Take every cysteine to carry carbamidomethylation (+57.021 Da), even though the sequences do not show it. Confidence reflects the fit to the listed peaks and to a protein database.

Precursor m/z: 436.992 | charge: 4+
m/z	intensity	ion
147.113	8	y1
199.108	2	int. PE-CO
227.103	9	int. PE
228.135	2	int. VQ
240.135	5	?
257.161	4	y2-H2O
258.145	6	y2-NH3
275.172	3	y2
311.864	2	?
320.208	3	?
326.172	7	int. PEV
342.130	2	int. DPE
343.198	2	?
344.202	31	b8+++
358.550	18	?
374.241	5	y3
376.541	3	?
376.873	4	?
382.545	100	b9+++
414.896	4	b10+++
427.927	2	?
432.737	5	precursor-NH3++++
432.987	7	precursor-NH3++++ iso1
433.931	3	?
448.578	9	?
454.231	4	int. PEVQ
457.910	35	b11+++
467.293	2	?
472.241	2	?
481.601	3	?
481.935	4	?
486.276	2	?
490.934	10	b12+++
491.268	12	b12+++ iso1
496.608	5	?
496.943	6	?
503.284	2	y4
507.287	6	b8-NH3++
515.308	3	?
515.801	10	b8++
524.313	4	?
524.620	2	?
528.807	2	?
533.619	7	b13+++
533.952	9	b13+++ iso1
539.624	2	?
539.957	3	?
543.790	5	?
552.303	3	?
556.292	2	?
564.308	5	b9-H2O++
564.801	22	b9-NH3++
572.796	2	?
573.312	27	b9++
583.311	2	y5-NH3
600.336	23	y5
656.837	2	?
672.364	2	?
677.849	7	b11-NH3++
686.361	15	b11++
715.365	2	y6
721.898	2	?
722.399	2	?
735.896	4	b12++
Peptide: RLIGRRYDDPEVQK - very likely, 90%
Molecular formula: C75H125N25O23 | Monoisotopic mass: 1743.9380 Da | Intensity explained: 78% | Cleavages seen: 6 of 13 | Measured neutral mass: 1743.939 Da | Residues the ladder does not order: R1-D8

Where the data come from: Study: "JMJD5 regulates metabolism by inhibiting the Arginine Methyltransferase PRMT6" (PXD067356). Species listed for the study: Homo sapiens and Mus musculus. Recorded for this sample: genotype: JMJD5 wild type. The peptides result from digestion with trypsin. Instrument and fragmentation method: Orbitrap Fusion Lumos, HCD.